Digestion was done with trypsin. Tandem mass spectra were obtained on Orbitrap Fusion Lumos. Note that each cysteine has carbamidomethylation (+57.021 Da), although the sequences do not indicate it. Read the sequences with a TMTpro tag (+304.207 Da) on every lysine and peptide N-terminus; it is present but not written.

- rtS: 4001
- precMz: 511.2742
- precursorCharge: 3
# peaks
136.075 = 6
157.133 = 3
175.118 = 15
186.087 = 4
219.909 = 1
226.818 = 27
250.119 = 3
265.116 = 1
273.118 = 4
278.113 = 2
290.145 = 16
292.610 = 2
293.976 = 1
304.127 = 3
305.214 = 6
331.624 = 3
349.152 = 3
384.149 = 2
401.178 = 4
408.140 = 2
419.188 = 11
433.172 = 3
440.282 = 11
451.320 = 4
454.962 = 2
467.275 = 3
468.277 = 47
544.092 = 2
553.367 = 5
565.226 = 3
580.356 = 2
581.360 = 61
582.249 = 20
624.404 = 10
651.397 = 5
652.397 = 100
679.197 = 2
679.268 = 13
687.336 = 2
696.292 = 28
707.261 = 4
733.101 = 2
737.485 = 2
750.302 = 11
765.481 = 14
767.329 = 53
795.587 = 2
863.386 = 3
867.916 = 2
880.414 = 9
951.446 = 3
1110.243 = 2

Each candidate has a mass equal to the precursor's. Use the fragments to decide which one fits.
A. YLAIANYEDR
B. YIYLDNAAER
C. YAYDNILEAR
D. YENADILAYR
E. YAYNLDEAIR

A, YLAIANYEDR. Matched b and y ions per candidate: 12 for A, 4 for B, 2 for C, 2 for D and 2 for E.

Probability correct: 0.99
Explained peaks: 652.40 is b3, 581.36 is b2, 767.33 is y6, 468.28 is b1, 696.29 is y5, 582.25 is y4, 290.15 is y2, 175.12 is y1, 765.48 is b4, 679.27 is y5-17, 419.19 is y3, 440.28 is a1, 750.30 is y6-17, 624.40 is a3, 880.41 is y7, 136.08 is imm. Y, 305.21 is whole tag, 553.37 is a2, 273.12 is y2-17, 401.18 is y3-18, 186.09 is AN internal, 863.39 is y7-17, 250.12 is NY-28 internal, 565.23 is y4-17, 349.15 is ANY internal, 951.45 is y8, 737.49 is a4, 408.14 is YED internal, 278.11 is NY internal